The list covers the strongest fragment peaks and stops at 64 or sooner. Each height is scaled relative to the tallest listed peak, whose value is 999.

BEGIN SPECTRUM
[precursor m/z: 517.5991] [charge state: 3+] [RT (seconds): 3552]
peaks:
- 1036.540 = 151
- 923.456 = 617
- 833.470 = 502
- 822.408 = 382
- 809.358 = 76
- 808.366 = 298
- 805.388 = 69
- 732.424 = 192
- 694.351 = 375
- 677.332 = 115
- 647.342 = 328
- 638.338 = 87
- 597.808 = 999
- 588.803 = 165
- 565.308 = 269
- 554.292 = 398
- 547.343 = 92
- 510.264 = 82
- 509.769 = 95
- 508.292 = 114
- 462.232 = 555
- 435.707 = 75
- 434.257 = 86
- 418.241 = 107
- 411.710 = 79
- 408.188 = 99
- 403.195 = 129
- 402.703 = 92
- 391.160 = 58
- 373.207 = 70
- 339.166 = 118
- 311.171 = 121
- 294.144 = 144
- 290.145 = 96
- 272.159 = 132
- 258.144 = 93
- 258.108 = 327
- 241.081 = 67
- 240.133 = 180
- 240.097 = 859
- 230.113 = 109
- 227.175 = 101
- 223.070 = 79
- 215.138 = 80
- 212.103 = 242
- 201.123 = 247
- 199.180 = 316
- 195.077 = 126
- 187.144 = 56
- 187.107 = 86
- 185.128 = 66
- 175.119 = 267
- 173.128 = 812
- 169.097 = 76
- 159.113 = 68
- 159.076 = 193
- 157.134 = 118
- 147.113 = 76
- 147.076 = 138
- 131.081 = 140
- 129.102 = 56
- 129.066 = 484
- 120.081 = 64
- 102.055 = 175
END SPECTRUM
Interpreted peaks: 175.119 y1 +R, 290.145 y2 +D, 418.241 y3 +K, 565.308 y4 +F, 694.351 y5 +E, 822.408 y6 +Q, 411.710 y6++, 923.456 y7 +T, 462.232 y7++, 1036.540 y8 +L, 554.292 y9++ +A, 597.808 y10++ +S, 647.342 y11++ +V, 258.108 b2 +EQ, 805.388 y6-NH3, 402.703 y6-H2O++, 403.195 y6-NH3++, 509.769 y8-H2O++, 510.264 y8-NH3++, 588.803 y10-H2O++, 638.338 y11-H2O++, 240.097 b2-H2O, 241.081 b2-NH3, 339.166 b3-H2O, 102.055 a1, 230.113 a2, 131.081 int. SA-CO, 157.134 int. AL-CO, 159.076 int. SA, 159.113 int. VS-CO, 169.097 int. VS-H2O, 185.128 int. AL, 187.107 int. VS, 187.144 int. LT-CO, 215.138 int. LT, 240.133 int. VSA-H2O, 258.144 int. VSA, 272.159 int. SAL, 373.207 int. SALT, 120.081 immonium F
Shortlist:
  EQVSALTQEFKDR: 99%
PTMs: none; Chemical formula: C66H107N19O24; Calculated mass: 1549.7736 Da; Bond coverage: 11 of 12; Protein: Citrate synthase (AXG93_4776s1100, A0A176VS79); Observed mass: 1549.775 Da; Order taken from the database: E1-Q2
Likely interfering peptide: SLTGQLSSLK [z=2] - 147.113 y1, 201.123 b2, 434.257 y4, 547.343 y5, 732.424 y7, 833.470 y8

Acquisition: The origin of the sample is Marchantia polymorpha. Recorded for this sample: run type: fraction series; material: thallus with rhizoids; pooled conditions: Tak-1, Tak-2, Mpfer-1, Mpmri-1; extract: strong cation exchange fractionation; fraction: SCX fraction 7. Proteolytic enzyme: trypsin. Run on Q Exactive Plus, fragmented with HCD.